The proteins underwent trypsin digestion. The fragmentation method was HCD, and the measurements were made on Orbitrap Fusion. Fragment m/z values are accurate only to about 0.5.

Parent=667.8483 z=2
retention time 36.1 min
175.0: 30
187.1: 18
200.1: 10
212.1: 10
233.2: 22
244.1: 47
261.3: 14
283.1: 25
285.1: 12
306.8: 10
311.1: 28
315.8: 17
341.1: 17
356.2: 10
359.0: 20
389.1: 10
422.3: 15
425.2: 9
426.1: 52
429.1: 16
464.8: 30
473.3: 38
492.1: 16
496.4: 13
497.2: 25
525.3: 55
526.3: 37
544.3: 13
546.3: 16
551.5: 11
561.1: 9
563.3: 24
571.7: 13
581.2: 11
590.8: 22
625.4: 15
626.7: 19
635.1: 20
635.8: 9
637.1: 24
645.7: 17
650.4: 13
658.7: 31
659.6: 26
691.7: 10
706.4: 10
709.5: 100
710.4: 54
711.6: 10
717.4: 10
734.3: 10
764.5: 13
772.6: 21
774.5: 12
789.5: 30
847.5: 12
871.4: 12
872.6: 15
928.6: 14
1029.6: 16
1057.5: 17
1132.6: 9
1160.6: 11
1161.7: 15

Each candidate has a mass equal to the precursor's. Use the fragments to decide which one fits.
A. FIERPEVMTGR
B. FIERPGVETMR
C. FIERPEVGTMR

The answer is C. Ion matches (b and y): 10 for A, 11 for B and 13 for C.

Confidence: secure, 99%
Peak assignments:
175.0 → y1
233.2 → a2
261.3 → b2
473.3 → y8++
546.3 → b4
563.3 → y5
625.4 → b5-H2O
658.7 → parent-H2O++
772.6 → b6
789.5 → y7
871.4 → b7
928.6 → b8
1029.6 → b9
1160.6 → b10